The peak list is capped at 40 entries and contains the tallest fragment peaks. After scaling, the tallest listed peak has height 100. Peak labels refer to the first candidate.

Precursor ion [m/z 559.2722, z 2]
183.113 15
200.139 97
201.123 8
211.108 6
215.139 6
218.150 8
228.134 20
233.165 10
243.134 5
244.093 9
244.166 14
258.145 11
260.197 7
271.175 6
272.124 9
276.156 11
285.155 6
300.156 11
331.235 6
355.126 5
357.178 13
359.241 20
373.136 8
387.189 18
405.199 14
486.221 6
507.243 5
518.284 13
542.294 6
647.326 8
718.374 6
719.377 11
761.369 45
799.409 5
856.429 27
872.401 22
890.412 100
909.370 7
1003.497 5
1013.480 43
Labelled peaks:
y2 +EK: 276.156
y3 +E: 405.199
y4 +I: 518.284
y5 +E: 647.326
y6 +N: 761.369
y7 +E: 890.412
y8 +L: 1003.497
b2 +NL: 228.134
b3 +E: 357.178
y2-H2O: 258.145
y3-H2O: 387.189
y7-H2O: 872.401
b2-NH3: 211.108
a2: 200.139
LE-CO internal: 215.139
LE internal: 243.134
EN internal: 244.093
ENE-H2O internal: 355.126
ENE internal: 373.136
LENE internal: 486.221
Proposed peptides:
#1 NLENEIEEK (99%)
Mods: none
Formula: C46H76N12O20
Theoretical neutral mass: 1116.5299 Da
Backbone bonds with an ion: 7 of 8
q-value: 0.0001
From protein: Myosin-1 (MYO1, P08964)
Species: Saccharomyces cerevisiae
Order not shown by the fragments: E8-K9

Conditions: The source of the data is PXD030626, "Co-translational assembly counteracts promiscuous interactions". organism=Saccharomyces cerevisiae. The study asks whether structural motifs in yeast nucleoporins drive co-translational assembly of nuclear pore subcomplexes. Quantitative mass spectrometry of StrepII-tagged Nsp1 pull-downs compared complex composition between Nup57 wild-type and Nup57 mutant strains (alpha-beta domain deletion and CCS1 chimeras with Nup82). Recorded for this sample: material: affinity pull-down eluate. The proteins were cleaved with trypsin. Mass spectrometer: Orbitrap Fusion Lumos. Note that fragments of known charge are reported as if singly charged.